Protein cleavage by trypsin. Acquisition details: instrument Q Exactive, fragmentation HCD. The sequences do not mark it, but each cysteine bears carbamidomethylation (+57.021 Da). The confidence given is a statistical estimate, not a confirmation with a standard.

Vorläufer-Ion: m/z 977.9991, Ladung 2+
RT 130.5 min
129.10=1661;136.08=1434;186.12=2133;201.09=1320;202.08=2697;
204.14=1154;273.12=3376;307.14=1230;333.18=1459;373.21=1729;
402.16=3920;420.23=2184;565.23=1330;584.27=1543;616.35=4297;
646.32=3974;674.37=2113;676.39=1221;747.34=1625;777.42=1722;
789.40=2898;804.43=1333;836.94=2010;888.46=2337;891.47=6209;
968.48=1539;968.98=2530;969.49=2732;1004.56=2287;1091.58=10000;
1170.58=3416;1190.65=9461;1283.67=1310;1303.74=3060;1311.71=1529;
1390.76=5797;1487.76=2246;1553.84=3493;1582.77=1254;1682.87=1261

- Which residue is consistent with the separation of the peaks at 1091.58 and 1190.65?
  They sit 99.07 apart, and that matches valine (V) (residue mass 99.07).

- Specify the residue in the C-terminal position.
  The residue is lysine (K).

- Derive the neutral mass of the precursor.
  Taking the proton mass 1.00728 off the m/z and then multiplying by 2 gives 1953.984 Da.

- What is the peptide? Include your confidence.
  NSAEYSIVSISQFRPEK
P(correct): 0.99

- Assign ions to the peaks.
  129.10 [y1-18]; 136.08 [Y immonium]; 201.09 [AE internal]; 202.08 [b2]; 273.12 [b3]; 373.21 [y3]; 402.16 [b4]; 565.23 [b5]; 747.34 [b7-18]; 777.42 [y13^2]; 804.43 [y6]; 891.47 [y7]; 968.98 [precursor-18^2]; 969.49 [precursor-17^2]; 1004.56 [y8]; 1091.58 [y9]; 1190.65 [y10]; 1303.74 [y11]; 1390.76 [y12]; 1553.84 [y13]; 1582.77 [b14]; 1682.87 [y14]

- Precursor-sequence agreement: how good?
  The m/z should be 977.9971 in theory, so the error is +2.1 ppm.

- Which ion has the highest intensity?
  The peak at m/z 1091.58 is assigned to y9, which represents the last 9 residues (SISQFRPEK), charge 1+.

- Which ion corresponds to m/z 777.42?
  What appears at m/z 777.42 is y13^2, namely the last 13 residues (YSIVSISQFRPEK), charge 2+.

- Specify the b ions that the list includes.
  b2, b3, b4, b5 and b14.